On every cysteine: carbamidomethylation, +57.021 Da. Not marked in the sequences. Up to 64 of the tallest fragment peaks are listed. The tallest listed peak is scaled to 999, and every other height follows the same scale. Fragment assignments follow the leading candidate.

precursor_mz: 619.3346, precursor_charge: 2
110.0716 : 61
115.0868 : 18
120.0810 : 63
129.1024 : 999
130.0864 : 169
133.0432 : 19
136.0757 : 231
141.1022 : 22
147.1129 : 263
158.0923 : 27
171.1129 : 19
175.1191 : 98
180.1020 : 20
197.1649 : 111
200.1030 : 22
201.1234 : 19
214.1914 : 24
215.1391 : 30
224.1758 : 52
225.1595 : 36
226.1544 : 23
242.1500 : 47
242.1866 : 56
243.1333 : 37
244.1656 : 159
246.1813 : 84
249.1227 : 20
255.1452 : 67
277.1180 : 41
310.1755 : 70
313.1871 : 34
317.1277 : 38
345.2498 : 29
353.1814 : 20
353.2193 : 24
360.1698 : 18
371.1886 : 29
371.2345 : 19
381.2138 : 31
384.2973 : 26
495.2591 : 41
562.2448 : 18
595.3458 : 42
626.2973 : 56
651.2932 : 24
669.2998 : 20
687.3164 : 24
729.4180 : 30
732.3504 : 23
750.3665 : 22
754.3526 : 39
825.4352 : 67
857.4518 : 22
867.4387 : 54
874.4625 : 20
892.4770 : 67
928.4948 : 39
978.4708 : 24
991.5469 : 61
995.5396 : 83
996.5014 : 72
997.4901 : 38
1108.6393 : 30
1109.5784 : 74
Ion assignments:
147.1129 → y1+
310.1755 → y2+
381.2138 → y3+
495.2591 → y4+
626.2973 → y5+
754.3526 → y6+
867.4387 → y7+
996.5014 → y8+
1109.5784 → y9+
242.1866 → b2+
371.2345 → b3+
857.4518 → b7+
928.4948 → b8+
129.1024 → y1-H2O+
130.0864 → y1-NH3+
978.4708 → y8-H2O+
224.1758 → b2-H2O+
225.1595 → b2-NH3+
353.2193 → b3-H2O+
595.3458 → b5-NH3+
214.1914 → a2+
317.1277 → int MNA
136.0757 → Imm-Y
Assignment: KLELQMNAYK
Posterior probability: 99%
Close rivals: none found
Monoisotopic mass: 1236.6536 Da
Precursor mass error: +0.8 ppm
Intensity explained: 59%
Bonds covered: 9 of 9
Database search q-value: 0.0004
Stretches of unproven order: none

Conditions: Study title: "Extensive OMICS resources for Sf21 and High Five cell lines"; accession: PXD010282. Species listed for the study: Spodoptera frugiperda and Trichoplusia ni. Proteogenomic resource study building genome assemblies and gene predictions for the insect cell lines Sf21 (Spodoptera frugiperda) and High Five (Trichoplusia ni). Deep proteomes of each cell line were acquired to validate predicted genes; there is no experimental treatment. Recorded for this sample: strain: Sf21; material: cells; extract: tryptic peptides, high pH reversed-phase prefractionated; method: MaxQuant Andromeda peak list, HCD FTMS. Enzyme: trypsin. Charge deconvolution was applied to those fragments whose charge was readable.